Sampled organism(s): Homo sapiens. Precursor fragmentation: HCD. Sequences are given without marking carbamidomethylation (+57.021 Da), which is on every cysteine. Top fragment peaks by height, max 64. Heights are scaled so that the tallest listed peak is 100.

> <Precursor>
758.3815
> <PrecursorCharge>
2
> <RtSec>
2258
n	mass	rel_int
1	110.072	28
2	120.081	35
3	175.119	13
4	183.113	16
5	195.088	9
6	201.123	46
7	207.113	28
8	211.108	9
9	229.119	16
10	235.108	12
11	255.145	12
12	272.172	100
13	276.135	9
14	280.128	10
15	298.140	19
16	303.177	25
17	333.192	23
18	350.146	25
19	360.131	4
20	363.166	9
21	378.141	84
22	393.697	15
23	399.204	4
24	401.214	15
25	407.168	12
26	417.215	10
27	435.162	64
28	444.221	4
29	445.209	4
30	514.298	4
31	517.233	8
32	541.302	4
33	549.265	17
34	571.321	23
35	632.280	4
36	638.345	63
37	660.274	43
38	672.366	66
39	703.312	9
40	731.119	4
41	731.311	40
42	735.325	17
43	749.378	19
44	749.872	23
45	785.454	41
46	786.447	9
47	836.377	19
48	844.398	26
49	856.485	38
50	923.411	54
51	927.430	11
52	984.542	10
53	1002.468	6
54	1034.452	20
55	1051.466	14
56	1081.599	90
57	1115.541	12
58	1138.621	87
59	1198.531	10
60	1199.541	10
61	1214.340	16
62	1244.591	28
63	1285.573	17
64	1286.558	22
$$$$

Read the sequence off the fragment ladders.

The uncharged mass of the precursor at m/z 758.3815 (2+) is 1514.748 Da.

Series: y; read from: C-terminus; start: water plus a proton (19.018):
y1 175.119: +156.101 = R
y2 272.172: +97.053 = P
y3 401.214: +129.042 = E
y4 514.298: +113.084 = L/I
y5 571.321: +57.023 = G
y6 672.366: +101.045 = T
y7 785.454: +113.088 = L/I
y8 856.485: +71.031 = A
y9 984.542: +128.057 = Q
y10 1081.599: +97.057 = P
y11 1138.621: +57.022 = G
Step from the last y ion to MH+: 377.13 = residues left unassigned

b ladder, read from the N-terminal end, beginning with a proton (1.007):
b(n) 378.141: +377.134 = residues left unassigned
b(n) 435.162: +57.021 = G
b(n) 660.274: +225.112 = a gap that may be P + Q (this step gives no order)
b(n) 731.311: +71.037 = A
b(n) 844.398: +113.087 = L/I
b(n) 1002.468: +158.070 = a gap that may be A + S, or G + T (this step gives no order)
b(n) 1115.541: +113.073 = L/I
b(n) 1244.591: +129.050 = E
From the final b ion to the full peptide (MH+, water subtracted): 253.15 = a gap that may be P + R (this step gives no order)

That gives {377.134}GPQALTGLEPR; these steps do not settle the rest. Mass does not tell L from I, so L stands for either.

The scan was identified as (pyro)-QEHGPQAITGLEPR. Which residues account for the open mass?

The gap of 377.134 is (pyro)-QEH, calculated 377.134.
Peptide mass: 1514.748 Da (calculated).

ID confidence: confident, 99%
Labelled peaks: y1 +R at 175.12, y2 +P at 272.17, y3 +E at 401.21, y4 +L at 514.30, y5 +G at 571.32, y6 +T at 672.37, y7 +I at 785.45, y8 +A at 856.49, y9 +Q at 984.54, y10 +P at 1081.60, y10^2 at 541.30, y11 +G at 1138.62, y12^2 +H at 638.35, b3 +(pyro)-QEH at 378.14, b4 +G at 435.16, b6 +PQ at 660.27, b7 +A at 731.31, b8 +I at 844.40, b10 +TG at 1002.47, b11 +L at 1115.54, b12 +E at 1244.59, y2-NH3 at 255.15, b3-H2O at 360.13, b9-H2O at 927.43, b11-H2O^2 at 549.27, a3 at 350.15, a4 at 407.17, a6 at 632.28, a7 at 703.31, precursor-H2O^2 at 749.38, precursor-NH3^2 at 749.87, internal HG at 195.09, immonium H at 110.07